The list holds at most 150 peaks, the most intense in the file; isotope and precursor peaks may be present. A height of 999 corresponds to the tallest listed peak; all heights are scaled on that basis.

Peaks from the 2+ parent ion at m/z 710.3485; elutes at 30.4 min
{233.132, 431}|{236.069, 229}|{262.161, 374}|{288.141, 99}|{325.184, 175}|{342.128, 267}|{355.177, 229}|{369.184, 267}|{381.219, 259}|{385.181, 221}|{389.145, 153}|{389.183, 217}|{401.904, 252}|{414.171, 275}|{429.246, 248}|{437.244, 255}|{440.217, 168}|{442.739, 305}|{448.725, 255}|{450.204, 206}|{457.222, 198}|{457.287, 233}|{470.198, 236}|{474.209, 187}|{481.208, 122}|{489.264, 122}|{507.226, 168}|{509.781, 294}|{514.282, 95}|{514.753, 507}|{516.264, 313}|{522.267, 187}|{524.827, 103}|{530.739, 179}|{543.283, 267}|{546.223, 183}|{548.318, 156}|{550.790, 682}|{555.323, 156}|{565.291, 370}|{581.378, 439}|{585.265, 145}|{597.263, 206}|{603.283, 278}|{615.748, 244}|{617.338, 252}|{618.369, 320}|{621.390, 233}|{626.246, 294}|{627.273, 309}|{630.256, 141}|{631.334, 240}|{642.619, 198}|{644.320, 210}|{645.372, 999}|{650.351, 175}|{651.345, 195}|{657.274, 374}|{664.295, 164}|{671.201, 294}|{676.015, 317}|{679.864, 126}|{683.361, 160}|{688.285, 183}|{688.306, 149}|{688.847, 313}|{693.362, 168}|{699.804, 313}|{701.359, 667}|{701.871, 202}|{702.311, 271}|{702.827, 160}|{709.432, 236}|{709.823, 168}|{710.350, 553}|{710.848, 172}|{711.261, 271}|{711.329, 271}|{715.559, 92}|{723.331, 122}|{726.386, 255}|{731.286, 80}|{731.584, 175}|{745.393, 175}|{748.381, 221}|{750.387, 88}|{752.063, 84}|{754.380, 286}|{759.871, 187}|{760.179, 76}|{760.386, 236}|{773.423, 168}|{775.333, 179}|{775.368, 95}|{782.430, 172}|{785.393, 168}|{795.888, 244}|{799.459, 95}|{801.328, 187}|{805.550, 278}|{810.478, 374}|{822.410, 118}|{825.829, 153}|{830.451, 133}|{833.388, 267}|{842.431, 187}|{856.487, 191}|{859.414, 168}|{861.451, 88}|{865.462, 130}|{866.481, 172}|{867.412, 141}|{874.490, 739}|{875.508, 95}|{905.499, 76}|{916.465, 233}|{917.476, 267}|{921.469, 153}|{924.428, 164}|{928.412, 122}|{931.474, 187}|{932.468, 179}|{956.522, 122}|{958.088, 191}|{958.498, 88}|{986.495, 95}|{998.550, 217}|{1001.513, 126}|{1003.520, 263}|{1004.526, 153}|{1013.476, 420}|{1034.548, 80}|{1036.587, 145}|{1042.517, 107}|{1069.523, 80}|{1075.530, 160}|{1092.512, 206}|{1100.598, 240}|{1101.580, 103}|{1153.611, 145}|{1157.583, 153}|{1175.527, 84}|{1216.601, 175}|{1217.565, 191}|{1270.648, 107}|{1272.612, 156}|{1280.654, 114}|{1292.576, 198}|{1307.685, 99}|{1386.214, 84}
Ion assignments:
546.223	b5+
548.318	y4+
550.790	y9++
581.378	y5-CH4SO+
645.372	y5+
701.359	p-H2O++
709.432	y6-CH4SO+
710.350	p++
710.848	p++ M+1
773.423	y6+
775.333	b7+
810.478	y7-CH4SO+
856.487	y7-H2O+
874.490	y7+
986.495	y8-NH3+
1003.520	y8+
1004.526	y8+ M+1
1100.598	y9+
1272.612	y11+
Proposed sequence: FGDPETQPIM[+15.9949]LR
Estimated probability: 0.99
Modifications: oxidation on M10 | Formula: C62H98N16O20S | Calculated monoisotopic mass: 1418.6864 Da | Error: -2.8 ppm | Share of listed intensity explained: 21% | From protein: Phosphoribosylamine--glycine ligase (purD, Q8X612) | Neutral mass: 1418.682 Da | Residues the ladder does not order: G2-D3, I9-R12

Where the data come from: The study covers Saccharomyces cerevisiae and Escherichia coli str. K-12 substr. W3110. Experimental condition: extract: newly synthesised protein eluate (amino acid-blocked streptavidin beads). The sample was digested using trypsin. The data come from Bruker Daltonics timsTOF series.